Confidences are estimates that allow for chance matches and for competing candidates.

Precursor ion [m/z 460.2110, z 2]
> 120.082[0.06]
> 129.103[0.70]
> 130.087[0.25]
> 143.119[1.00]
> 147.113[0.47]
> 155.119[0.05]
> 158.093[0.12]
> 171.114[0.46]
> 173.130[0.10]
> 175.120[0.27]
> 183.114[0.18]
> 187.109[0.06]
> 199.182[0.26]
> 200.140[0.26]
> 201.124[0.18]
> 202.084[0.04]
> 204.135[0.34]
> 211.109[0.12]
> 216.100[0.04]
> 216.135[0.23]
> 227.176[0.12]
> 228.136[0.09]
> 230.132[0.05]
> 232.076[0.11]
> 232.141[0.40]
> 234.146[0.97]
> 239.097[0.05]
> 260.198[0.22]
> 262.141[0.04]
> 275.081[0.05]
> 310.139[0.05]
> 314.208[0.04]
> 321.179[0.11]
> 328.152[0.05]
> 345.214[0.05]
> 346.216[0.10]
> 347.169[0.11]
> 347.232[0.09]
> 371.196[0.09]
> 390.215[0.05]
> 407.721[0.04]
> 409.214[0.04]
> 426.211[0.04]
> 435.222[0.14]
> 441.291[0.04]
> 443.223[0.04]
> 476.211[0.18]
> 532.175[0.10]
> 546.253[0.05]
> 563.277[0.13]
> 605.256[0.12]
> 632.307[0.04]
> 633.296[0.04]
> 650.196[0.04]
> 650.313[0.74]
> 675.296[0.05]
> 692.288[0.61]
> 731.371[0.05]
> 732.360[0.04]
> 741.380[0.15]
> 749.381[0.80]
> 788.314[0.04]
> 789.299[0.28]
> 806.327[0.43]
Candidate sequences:
1. INSEEDGR | very strong, 99%
Formula: C35H58N12O17 | Backbone bonds with an ion: 7 of 7 | Order not shown by the fragments: none
Peak annotations:
692.288  y6
806.327  y7
232.141  y2
789.299  y7-17
175.120  y1
200.140  a2
476.211  y4
605.256  y5
211.109  b2-17
158.093  y1-17
347.169  y3
228.136  b2
788.314  y7-18

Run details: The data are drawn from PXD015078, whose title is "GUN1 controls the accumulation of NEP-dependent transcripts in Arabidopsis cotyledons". The sample comes from Arabidopsis thaliana. Recorded for this sample: strain: Col-0; genotype: wild type; material: seedlings (cotyledons); treatment: none (no lincomycin); time: 6 days after sowing; extract: soluble protein fraction. The protein sample was treated with trypsin for digestion. What were the spectra measured on? Q Exactive.